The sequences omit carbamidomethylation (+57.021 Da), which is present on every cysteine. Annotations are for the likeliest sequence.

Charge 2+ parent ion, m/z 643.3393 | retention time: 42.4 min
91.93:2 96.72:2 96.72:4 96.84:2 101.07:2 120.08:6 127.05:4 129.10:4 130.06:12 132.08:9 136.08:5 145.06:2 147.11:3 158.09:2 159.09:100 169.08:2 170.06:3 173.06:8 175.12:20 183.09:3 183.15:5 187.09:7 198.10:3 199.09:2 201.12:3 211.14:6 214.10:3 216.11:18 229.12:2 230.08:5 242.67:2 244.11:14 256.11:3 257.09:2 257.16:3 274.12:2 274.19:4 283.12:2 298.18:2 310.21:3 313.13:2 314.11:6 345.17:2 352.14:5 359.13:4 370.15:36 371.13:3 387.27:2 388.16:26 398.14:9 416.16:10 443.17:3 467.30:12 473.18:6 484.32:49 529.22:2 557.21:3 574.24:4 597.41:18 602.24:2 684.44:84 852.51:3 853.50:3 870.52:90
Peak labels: y1 +R = 175.12 | y2 +V = 274.19 | y3 +I = 387.27 | y4 +P = 484.32 | y5 +L = 597.41 | y6 +S = 684.44 | y7 +W = 870.52 | b2 +GD = 173.06 | b3 +G = 230.08 | b4 +W = 416.16 | b5 +W = 602.24 | y1-NH3 = 158.09 | y2-NH3 = 257.16 | y4-NH3 = 467.30 | y7-H2O = 852.51 | y7-NH3 = 853.50 | b4-H2O = 398.14 | a2 = 145.06 | a4 = 388.16 | a5 = 574.24 | int LP-CO = 183.15 | int SL = 201.12 | int LP = 211.14 | int GW-CO = 216.11 | int GW = 244.11 | int WS-H2O = 256.11 | int WS = 274.12 | int SLP = 298.18 | int PIV = 310.21 | int DGW = 359.13 | imm(W) = 159.09
Candidate peptides: {"GDGWWSLPIVR": "almost certain"}
Modified residues: none | Formula: C61H88N16O15 | Mass error: +2.0 ppm | Backbone bonds with an ion: 9 of 10 | Taxon: Coprothermobacter proteolyticus | Observed mass: 1284.664 Da

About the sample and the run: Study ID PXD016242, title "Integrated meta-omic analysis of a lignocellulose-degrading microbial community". Sample conditions: organism: SEM1b microbial consortium (Ruminiclostridium thermocellum, Coprothermobacter proteolyticus, Methanothermobacter thermautotrophicus and others); material: cells from culture; medium: spruce cellulose medium; time: 18 h. For digestion, trypsin was used. Acquired on Q Exactive with HCD.